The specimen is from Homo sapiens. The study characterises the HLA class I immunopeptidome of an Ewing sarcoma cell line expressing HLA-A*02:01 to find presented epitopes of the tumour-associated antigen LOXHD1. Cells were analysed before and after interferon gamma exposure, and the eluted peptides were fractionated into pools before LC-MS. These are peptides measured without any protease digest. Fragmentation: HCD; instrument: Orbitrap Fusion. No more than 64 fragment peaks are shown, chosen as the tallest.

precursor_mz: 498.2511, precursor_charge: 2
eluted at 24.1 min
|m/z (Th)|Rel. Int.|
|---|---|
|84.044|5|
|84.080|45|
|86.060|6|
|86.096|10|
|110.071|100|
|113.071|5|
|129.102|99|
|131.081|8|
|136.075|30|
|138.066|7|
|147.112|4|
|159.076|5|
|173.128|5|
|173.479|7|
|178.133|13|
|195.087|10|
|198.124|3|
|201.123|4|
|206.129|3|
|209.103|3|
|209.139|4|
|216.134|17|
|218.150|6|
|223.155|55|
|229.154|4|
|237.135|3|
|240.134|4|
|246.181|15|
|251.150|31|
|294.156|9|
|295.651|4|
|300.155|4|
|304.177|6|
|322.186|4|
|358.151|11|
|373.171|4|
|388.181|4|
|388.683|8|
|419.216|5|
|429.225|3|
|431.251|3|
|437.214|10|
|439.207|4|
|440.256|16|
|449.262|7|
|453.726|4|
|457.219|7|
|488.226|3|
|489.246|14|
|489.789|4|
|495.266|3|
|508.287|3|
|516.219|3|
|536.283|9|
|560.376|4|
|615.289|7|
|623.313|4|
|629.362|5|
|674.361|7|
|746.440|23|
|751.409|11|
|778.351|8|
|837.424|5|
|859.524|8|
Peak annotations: {"imm H": 110.071, "imm K-NH3": 84.080, "imm Y": 136.075, "prec-H2O++": 489.246, "int(YGH)": 358.151, "int(GHV)": 294.156, "b7": 778.351, "a2": 131.081, "int(YGHV)": 457.219, "b6": 615.289, "y6": 674.361, "y2": 218.150, "b2": 159.076, "y7": 837.424, "y7++": 419.216, "b8++": 453.726, "y2-NH3": 201.123, "b5": 516.219, "a5": 488.226}
First choice: GTYGHVYKA
ID confidence: 0.99
Chemical formula: C46H66N12O13
Calculated monoisotopic mass: 994.4872 Da
Matched intensity: 38%
Bonds covered: 6 of 8
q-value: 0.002
Likely interfering peptide: HIADVSKKV, 2+, precursor 498.80. Ions: y2 246.181, b2 251.150, b3 322.186, b4 437.214, b5 536.283, y5 560.376, b6 623.313, y7 746.440, b7 751.409, y8 859.524